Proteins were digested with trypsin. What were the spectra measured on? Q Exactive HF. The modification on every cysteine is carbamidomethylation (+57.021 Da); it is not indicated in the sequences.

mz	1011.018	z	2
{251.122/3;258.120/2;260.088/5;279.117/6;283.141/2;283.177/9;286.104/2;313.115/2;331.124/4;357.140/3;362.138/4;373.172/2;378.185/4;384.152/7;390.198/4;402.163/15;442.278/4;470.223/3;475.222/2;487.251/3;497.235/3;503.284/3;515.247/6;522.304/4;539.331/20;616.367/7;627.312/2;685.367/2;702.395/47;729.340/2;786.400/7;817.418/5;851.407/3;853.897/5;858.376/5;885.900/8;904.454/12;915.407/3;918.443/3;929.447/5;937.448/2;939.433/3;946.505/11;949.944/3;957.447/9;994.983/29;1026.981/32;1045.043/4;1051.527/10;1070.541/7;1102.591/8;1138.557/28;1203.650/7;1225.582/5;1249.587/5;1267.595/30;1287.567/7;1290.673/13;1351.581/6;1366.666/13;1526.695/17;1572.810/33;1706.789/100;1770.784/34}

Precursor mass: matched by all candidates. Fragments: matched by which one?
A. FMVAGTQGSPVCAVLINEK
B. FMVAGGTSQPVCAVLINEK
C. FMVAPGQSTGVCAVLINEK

FMVAPGQSTGVCAVLINEK, labeled C. The number of matched b and y ions is 7 for A, 7 for B and 10 for C.

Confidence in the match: 0.99
Fragment annotation: [(251.122, "a2"), (279.117, "b2"), (373.172, "y3-17"), (378.185, "b3"), (390.198, "y3"), (503.284, "y4"), (616.367, "y5"), (946.505, "y8"), (1102.591, "y10"), (1203.650, "y11"), (1290.673, "y12"), (1572.810, "y15")]
Another precursor seems to contribute: SGDAAIVDM[Oxidation]VPGKPM[Oxidation]CVESFSDYPPLGR, 3+, precursor 1009.80. Ions: b3 260.088, b4 331.124, b5 402.163, y4 442.278, b6 515.247, y5 539.331, y6 702.395, b8 729.340, y7 817.418, y8 904.454, y9 1051.527, y10 1138.557, y11 1267.595, y12 1366.666, y13 1526.695, y15 1770.784